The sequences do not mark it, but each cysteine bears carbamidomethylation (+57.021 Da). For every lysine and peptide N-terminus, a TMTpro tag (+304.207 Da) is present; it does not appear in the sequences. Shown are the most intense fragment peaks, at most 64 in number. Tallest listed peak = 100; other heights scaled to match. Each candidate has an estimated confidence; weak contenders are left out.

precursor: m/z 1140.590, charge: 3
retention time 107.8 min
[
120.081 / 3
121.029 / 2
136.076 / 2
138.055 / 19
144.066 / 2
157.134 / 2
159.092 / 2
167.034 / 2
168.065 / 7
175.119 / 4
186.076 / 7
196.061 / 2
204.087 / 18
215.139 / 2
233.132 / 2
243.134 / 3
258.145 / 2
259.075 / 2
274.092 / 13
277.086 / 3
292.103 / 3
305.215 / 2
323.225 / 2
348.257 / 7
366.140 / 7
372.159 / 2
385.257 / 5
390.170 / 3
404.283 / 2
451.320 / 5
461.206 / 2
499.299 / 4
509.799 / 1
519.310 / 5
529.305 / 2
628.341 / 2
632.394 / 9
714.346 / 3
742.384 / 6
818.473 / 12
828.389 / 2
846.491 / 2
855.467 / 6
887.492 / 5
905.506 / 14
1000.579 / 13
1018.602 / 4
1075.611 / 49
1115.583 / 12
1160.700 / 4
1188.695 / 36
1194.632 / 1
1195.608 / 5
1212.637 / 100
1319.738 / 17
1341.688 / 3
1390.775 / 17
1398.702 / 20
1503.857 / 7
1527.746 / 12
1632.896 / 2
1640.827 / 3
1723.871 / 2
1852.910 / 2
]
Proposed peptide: VDIWSLGIMAIEM[+15.9949]IEGEPPYLNENPLR, probability 0.99
Elemental formula: C148[13C]7H244N34[15N]2O46S2 | Monoisotopic mass: 3418.7477 Da | Backbone bonds with an ion: 23 of 26 | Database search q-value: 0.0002 | Protein: Serine/threonine-protein kinase PAK 1 (Pak1, P35465) | Protein positions: 444-470 | Protein's organism: Rattus norvegicus | Order not shown by the fragments: L6-G7, P19-Y20, P25-L26
What each peak is: 175.12 -> y1; 385.26 -> y3; 499.30 -> y4; 628.34 -> y5; 742.38 -> y6; 855.47 -> y7; 1115.58 -> y9; 1212.64 -> y10; 1341.69 -> y11; 1398.70 -> y12; 1527.75 -> y13; 1640.83 -> y14; 404.28 -> b1; 519.31 -> b2; 632.39 -> b3; 818.47 -> b4; 905.51 -> b5; 1075.61 -> b7; 1188.70 -> b8; 1319.74 -> b9; 1390.78 -> b10; 1503.86 -> b11; 1632.90 -> b12; 1194.63 -> y10-H2O; 1195.61 -> y10-NH3; 1723.87 -> y15-CH4SO; 1852.91 -> y16-CH4SO; 887.49 -> b5-H2O; 1000.58 -> b6-H2O; 1160.70 -> a8; 215.14 -> int. IE-CO; 243.13 -> int. IE; 258.15 -> int. SLG; 259.08 -> int. EM[+15.9949]-H2O; 277.09 -> int. EM[+15.9949]; 372.16 -> int. IEM[+15.9949]-H2O; 390.17 -> int. IEM[+15.9949]; 461.21 -> int. AIEM[+15.9949]; 714.35 -> int. PPYLNE; 136.08 -> imm. Y; 159.09 -> imm. W; 305.22 -> whole tag

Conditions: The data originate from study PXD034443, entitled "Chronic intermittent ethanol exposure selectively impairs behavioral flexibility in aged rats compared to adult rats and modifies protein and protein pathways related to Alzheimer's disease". Material from Rattus norvegicus was analysed. Recorded for this sample: material: hippocampus; time: aged (70 weeks old at start); tmt mix: ethanol gavage and water gavage rats; fraction: 8. Peptides were generated by digestion with trypsin. The measurements were made on Q Exactive HF.